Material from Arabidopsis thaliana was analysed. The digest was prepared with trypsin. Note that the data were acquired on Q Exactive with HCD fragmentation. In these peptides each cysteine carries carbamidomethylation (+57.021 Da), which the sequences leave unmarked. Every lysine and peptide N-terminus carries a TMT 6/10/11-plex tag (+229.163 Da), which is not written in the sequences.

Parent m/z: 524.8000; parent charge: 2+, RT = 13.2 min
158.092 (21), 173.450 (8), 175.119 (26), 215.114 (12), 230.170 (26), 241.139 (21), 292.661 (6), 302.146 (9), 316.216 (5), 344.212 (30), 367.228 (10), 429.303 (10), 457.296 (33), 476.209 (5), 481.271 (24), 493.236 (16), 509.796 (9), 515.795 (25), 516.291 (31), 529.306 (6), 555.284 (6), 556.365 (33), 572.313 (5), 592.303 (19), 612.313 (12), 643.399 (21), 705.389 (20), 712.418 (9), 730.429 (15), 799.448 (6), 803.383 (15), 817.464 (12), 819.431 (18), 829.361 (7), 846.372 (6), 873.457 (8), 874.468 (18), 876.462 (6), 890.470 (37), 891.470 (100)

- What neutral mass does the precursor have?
  From (m/z − 1.00728) × 2 we get 1047.585 Da.

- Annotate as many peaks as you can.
  - 556.365: b3
- 457.296: b2
- 516.291: precursor-NH3^2
- 344.212: b1
- 175.119: y1
- 230.170: tag ion
- 515.795: precursor-H2O^2
- 158.092: y1-NH3
- 643.399: b4
- 705.389: y7
- 592.303: y6
- 493.236: y5
- 730.429: b5
- 817.464: b6
- 215.114: y2-NH3
- 429.303: a2
- 302.146: y3-NH3
- 712.418: b5-H2O
- 799.448: b6-H2O
- 476.209: y5-NH3
- 316.216: a1

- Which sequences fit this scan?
  NLVSSSGR
P(correct): 99%

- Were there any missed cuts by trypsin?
  None present.

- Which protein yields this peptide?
  4-alpha-glucanotransferase DPE2 (DPE2, Q8RXD9), residues 920 to 927 (not unique: other genes encoding it, 4).